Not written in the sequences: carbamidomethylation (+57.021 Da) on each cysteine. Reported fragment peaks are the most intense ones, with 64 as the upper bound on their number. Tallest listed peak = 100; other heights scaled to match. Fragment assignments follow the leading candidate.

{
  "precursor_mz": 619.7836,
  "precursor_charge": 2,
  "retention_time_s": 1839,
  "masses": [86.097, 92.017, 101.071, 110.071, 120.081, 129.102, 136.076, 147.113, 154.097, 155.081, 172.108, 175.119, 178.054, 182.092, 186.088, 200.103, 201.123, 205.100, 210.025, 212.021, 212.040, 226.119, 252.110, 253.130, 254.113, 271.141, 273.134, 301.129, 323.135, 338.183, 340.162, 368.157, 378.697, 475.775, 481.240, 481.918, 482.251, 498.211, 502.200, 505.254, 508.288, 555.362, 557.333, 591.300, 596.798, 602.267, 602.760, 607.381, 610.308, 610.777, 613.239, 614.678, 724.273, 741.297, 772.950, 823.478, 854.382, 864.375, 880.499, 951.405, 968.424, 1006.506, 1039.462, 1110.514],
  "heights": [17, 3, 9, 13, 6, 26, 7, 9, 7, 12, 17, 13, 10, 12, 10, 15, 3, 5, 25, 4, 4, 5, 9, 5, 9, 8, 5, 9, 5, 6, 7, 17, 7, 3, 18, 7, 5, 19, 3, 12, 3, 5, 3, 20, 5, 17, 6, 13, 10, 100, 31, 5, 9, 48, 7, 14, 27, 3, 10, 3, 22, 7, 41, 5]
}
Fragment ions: imm L/I = 86.10; a1 = 101.07; imm Y = 136.08; a2 = 172.11; y1 = 175.12; b2-H2O = 182.09; internal AN = 186.09; b2 = 200.10; b3-H2O = 253.13; b3-NH3 = 254.11; b3 = 271.14; y2 = 338.18; b4-NH3 = 368.16; b5-NH3 = 481.24; y3 = 498.21; precursor-H2O²⁺ = 610.78; y4 = 613.24; y5-NH3 = 724.27; y5 = 741.30; y6 = 854.38; y7-NH3 = 951.41; y7 = 968.42; y8 = 1039.46
First choice: QAANLQDCYR, 99%
Mods: only the fixed ones
Elemental formula: C50H79N17O18S
Protein: DNA mismatch repair protein Msh2 (MSH2, P43246)
Location: 397-406
Measured neutral mass: 1237.553 Da
Order not fixed by the main ion series: Q1-A2

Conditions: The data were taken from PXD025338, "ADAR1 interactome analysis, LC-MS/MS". organism=Homo sapiens. Experimental condition: strain: HEK-293T; material: cells. Digestion of the proteins employed trypsin. Note that the data were acquired on Q Exactive with HCD fragmentation.